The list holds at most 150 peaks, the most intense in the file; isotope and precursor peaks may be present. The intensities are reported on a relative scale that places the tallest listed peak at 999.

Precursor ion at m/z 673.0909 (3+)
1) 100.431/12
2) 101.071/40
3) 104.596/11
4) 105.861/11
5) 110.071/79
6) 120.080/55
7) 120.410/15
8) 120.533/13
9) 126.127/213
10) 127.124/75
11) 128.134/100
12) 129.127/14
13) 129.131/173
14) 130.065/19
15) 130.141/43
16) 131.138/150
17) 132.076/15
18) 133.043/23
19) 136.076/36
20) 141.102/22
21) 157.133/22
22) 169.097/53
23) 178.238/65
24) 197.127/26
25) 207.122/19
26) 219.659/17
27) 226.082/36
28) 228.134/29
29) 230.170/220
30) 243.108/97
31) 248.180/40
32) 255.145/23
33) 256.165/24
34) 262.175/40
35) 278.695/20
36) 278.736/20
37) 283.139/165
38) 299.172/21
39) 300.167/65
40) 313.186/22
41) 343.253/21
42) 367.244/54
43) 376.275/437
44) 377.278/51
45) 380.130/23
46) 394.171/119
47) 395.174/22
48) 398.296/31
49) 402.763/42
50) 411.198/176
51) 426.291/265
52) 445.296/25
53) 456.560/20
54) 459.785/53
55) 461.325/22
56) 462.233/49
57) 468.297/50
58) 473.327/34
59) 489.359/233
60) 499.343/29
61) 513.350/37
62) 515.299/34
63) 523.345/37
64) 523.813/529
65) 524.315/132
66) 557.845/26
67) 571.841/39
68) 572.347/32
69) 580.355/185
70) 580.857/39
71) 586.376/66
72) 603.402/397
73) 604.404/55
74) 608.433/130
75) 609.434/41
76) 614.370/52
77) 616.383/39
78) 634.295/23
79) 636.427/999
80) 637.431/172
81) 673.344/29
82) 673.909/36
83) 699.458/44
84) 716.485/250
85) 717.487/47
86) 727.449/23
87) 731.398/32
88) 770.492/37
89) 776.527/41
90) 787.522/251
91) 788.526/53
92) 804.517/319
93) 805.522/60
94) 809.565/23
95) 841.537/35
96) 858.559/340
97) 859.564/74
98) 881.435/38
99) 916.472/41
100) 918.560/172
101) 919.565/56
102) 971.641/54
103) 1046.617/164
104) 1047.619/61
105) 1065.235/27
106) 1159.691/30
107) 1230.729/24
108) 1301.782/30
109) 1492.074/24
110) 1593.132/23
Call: [TMT6plex]-PVPLPANQLAALNLK[TMT6plex]
Probability correct: 99%
PTMs: a TMT 6/10/11-plex tag on the N-terminus and a TMT 6/10/11-plex tag on K15 | Calculated monoisotopic mass: 2016.2501 Da | Mass error: +0.4 ppm | Intensity explained: 71% | Backbone bonds with an ion: 12 of 14 | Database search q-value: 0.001 | Protein match: Cordon-bleu ubiquitin-like domain-containing protein (COBLL1, A0ABI7ZK83) | Organism: Felis catus | Measured neutral mass: 2016.251 Da
Assignments:
| m/z | ion |
|---|---|
| 376.28 | y1 |
| 489.36 | y2 |
| 603.40 | y3 |
| 716.49 | y4 |
| 787.52 | y5 |
| 858.56 | y6 |
| 971.64 | y7 |
| 426.29 | b2 |
| 523.35 | b3 |
| 636.43 | b4 |
| 804.52 | b6 |
| 918.56 | b7 |
| 1046.62 | b8 |
| 1230.73 | b10 |
| 1301.78 | b11 |
| 586.38 | y3-NH3 |
| 699.46 | y4-NH3 |
| 770.49 | y5-NH3 |
| 841.54 | y6-NH3 |
| 398.30 | a2 |
| 608.43 | a4 |
| 776.53 | a6 |
| 141.10 | internal-PA-CO |
| 169.10 | internal-PA |
| 197.13 | internal-VP |
| 228.13 | internal-LN |
| 243.11 | internal-NQ |
| 256.17 | internal-LAA |
| 283.14 | internal-PAN |
| 299.17 | internal-ALN |
| 313.19 | internal-QLA |
| 411.20 | internal-PANQ |
| 101.07 | imm. Q |
| 230.17 | tag ion |
| 126.13 | reporter |
| 127.12 | reporter |
| 128.13 | reporter |
| 129.13 | reporter |
| 129.13 | reporter |
| 130.14 | reporter |
| 131.14 | reporter |
| 377.28 | y1 isotope |
| 604.40 | y3 isotope |
| 609.43 | a4 isotope |
| 637.43 | b4 isotope |
| 717.49 | y4 isotope |
| 788.53 | y5 isotope |
| 805.52 | b6 isotope |
| 859.56 | y6 isotope |
| 919.57 | b7 isotope |
| 1047.62 | b8 isotope |

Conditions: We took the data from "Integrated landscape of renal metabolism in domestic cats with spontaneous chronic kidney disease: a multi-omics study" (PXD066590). The material is from Felis catus. The sample: material: kidney medulla. Enzymatic digestion was performed using trypsin. Measured on Orbitrap Fusion Lumos.